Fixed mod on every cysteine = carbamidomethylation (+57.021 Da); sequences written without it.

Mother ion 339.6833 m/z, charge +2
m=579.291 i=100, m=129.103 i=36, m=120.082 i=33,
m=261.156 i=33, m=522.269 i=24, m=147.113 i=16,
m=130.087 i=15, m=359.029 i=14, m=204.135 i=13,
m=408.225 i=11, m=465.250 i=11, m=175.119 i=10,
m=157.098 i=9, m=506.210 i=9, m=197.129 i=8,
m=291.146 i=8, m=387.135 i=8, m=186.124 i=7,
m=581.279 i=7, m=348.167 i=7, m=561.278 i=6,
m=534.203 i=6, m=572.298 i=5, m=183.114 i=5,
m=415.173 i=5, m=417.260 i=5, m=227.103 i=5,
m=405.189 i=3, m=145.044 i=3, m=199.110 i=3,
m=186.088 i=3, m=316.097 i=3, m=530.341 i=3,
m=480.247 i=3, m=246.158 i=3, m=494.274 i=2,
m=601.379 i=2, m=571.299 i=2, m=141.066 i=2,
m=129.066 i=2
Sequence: VGGGFGGK
ID confidence: firm, 99%
PTMs: none
Elemental formula: C30H47N9O9
Matched intensity: 69%
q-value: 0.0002
Precursor neutral mass: 677.352 Da
Residues whose order the peaks leave open: none
Marked peaks:
m=579.291 i=100 y7, m=129.103 i=36 a2, m=120.082 i=33 immonium F,
m=261.156 i=33 y3, m=522.269 i=24 y6, m=147.113 i=16 y1,
m=130.087 i=15 y1-NH3, m=359.029 i=14 none, m=204.135 i=13 y2,
m=408.225 i=11 y4, m=465.250 i=11 y5, m=175.119 i=10 none,
m=157.098 i=9 b2, m=506.210 i=9 none, m=197.129 i=8 none,
m=291.146 i=8 none, m=387.135 i=8 none, m=186.124 i=7 a3,
m=581.279 i=7 none, m=348.167 i=7 none, m=561.278 i=6 none,
m=534.203 i=6 none, m=572.298 i=5 none, m=183.114 i=5 none,
m=415.173 i=5 none, m=417.260 i=5 none, m=227.103 i=5 none,
m=405.189 i=3 none, m=145.044 i=3 none, m=199.110 i=3 none,
m=186.088 i=3 none, m=316.097 i=3 none, m=530.341 i=3 none,
m=480.247 i=3 none, m=246.158 i=3 none, m=494.274 i=2 none,
m=601.379 i=2 none, m=571.299 i=2 none, m=141.066 i=2 none,
m=129.066 i=2 none

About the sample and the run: organism=Arabidopsis thaliana. The protease used was trypsin. The experiment used Q Exactive as its mass spectrometer.